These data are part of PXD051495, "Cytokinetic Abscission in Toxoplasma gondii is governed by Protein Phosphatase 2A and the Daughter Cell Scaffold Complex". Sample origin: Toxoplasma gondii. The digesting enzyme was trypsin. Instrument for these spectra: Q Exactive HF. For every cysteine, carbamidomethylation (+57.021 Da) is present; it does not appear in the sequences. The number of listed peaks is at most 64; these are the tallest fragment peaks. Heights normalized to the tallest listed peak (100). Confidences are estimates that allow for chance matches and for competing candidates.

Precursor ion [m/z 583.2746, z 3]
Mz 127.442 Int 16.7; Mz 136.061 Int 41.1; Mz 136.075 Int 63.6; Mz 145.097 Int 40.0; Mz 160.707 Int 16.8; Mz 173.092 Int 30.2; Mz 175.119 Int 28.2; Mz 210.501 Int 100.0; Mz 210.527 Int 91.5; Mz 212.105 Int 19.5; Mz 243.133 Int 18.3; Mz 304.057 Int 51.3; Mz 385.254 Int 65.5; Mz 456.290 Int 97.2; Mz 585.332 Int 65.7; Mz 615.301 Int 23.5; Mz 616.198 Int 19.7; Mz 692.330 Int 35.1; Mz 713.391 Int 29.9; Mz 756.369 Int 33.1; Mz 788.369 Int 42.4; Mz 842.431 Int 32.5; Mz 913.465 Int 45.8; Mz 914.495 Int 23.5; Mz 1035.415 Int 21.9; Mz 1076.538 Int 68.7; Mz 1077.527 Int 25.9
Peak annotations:
ion	m/z
Imm-Y	136.075
a2	145.097
b2	173.092
y1	175.119
b3-18	212.105
y3	385.254
y4	456.290
y5	585.332
y6	713.391
y14^2+	788.369
y7	842.431
y8	913.465
b10	1035.415
y9	1076.538
Top hit: ATGM[+15.9949]ASHYAEQEAPLR
Estimated confidence: very strong
Modifications: oxidation on M4; Formula: C73H114N22O26S; Calculated monoisotopic mass: 1746.7995 Da; Mass error: +1.4 ppm; Bonds covered: 9 of 15; Taxon: Toxoplasma gondii; Measured neutral mass: 1746.802 Da; Order not fixed by the main ion series: A1-T2, G3-H7, P14-L15